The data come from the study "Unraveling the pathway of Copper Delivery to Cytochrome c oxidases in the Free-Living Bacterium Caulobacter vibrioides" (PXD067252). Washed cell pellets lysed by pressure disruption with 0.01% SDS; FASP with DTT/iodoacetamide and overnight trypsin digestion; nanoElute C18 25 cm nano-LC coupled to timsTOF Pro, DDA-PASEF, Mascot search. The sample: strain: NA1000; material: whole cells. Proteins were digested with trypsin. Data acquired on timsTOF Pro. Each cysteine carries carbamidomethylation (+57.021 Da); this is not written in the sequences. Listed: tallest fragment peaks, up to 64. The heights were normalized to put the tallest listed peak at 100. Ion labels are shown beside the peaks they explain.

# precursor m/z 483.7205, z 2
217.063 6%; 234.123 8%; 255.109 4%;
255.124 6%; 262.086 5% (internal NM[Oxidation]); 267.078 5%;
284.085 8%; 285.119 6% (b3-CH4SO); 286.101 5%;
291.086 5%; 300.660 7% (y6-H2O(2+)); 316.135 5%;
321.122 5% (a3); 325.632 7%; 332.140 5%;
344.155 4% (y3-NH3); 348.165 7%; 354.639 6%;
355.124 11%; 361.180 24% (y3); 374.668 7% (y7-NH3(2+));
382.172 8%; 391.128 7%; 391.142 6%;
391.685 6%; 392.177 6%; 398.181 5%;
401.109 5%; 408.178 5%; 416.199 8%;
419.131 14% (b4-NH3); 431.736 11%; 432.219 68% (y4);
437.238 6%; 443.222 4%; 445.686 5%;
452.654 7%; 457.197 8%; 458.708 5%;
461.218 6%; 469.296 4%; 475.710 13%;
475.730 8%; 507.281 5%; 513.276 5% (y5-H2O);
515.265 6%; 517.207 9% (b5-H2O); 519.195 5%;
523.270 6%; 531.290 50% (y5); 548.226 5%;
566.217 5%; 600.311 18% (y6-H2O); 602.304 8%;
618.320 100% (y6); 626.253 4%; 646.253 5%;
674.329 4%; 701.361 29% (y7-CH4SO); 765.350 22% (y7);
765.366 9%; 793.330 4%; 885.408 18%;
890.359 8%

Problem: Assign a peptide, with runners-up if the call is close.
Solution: SNM[Oxidation]SVAADR
Estimated confidence: 99%
Next best: none close

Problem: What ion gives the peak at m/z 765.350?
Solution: m/z 765.350 represents y7, namely the last 7 residues (MSVAADR), charge 1+.

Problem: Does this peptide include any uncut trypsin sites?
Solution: The peptide contains none.

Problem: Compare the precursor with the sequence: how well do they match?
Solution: Expected m/z 483.7191; deviation +2.9 ppm.